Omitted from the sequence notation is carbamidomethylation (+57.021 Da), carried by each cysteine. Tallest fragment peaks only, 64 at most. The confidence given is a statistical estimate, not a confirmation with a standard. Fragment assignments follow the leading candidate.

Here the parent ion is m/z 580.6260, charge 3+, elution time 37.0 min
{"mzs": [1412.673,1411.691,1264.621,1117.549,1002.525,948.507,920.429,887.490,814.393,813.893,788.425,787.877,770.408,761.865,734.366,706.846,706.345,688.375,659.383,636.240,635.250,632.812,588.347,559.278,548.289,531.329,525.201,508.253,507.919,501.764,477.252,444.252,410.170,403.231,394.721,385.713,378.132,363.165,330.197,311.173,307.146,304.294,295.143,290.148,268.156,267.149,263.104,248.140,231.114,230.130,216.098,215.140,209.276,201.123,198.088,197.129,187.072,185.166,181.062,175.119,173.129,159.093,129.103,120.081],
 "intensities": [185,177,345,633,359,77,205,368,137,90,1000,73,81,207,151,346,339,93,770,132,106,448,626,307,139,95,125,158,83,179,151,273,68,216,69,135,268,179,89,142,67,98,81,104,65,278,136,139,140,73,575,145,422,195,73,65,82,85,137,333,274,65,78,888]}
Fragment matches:
mz,ion
788.425,y7
120.081,F immonium
659.383,y6
1117.549,y10
588.347,y5
216.098,internal SQ
632.812,y11^2
887.490,y8
1002.525,y9
706.846,y12^2+i
1264.621,y11
706.345,y12^2
175.119,y1
559.278,y10^2
267.149,internal FF-CO
173.129,a2
444.252,y8^2
378.132,internal FDD
403.231,y3
761.865,y13-NH3^2
201.123,b2
363.165,internal SQF
501.764,y9^2
1411.691,y12
311.173,b3-H2O
814.393,y14^2+i
263.104,internal FD
385.713,y7-H2O^2
525.201,internal FFDD
290.148,y2
531.329,y4
813.893,y14^2
330.197,y6^2
295.143,internal FF
770.408,y7-H2O
198.088,internal SQ-H2O
394.721,y7^2
410.170,internal FFD
Ranked matches:
1) ISQFFDDVEAGKIDR (secure, 99%)
Mods: none; Precursor error: +2.0 ppm; Explained intensity: 77%; Cleavages seen: 14 of 14; Precursor neutral mass: 1738.856 Da

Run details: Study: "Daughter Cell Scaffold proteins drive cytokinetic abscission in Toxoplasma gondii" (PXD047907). Organism: Toxoplasma gondii GT1. Sample conditions: material: tachyzoites. The digestion used trypsin. The mass spectrometer was Q Exactive.